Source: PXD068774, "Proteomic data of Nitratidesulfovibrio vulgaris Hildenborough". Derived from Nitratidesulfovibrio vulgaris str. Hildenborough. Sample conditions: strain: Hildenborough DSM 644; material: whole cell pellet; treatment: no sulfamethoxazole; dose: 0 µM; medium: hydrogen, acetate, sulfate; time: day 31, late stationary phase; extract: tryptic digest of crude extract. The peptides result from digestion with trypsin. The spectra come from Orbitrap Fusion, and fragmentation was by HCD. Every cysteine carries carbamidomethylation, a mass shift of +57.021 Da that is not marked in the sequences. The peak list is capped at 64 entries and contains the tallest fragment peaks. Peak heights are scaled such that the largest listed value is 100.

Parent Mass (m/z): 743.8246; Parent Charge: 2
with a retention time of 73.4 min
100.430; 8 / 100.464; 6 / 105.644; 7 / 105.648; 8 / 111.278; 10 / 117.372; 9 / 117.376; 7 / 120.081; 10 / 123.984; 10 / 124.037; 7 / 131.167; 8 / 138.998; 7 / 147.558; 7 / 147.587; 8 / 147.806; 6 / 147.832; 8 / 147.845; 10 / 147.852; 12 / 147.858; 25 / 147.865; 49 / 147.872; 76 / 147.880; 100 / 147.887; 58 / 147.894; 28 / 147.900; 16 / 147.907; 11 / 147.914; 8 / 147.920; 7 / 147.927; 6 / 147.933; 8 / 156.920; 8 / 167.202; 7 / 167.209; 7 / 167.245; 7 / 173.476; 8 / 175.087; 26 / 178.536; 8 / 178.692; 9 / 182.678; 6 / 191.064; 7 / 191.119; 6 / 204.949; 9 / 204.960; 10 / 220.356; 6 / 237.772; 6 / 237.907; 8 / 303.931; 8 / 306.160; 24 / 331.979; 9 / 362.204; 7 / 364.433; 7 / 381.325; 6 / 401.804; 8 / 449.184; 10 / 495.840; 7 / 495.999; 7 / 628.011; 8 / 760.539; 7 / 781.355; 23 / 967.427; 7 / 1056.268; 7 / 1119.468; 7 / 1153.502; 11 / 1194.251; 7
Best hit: FWDAWSACTASGK
Confidence: 90%
Molecular formula: C67H91N17O20S | Theoretical neutral mass: 1485.6347 Da | Source protein: Tetratricopeptide repeat protein (DVU_1843, Q72AZ7) | Location: 88-100 | Measured neutral mass: 1485.635 Da
Peak labels: 120.081 = imm F | 306.160 = a2+ | 362.204 = y4+ | 449.184 = b3+ | 781.355 = y8+ | 967.427 = y9+ | 1153.502 = y11+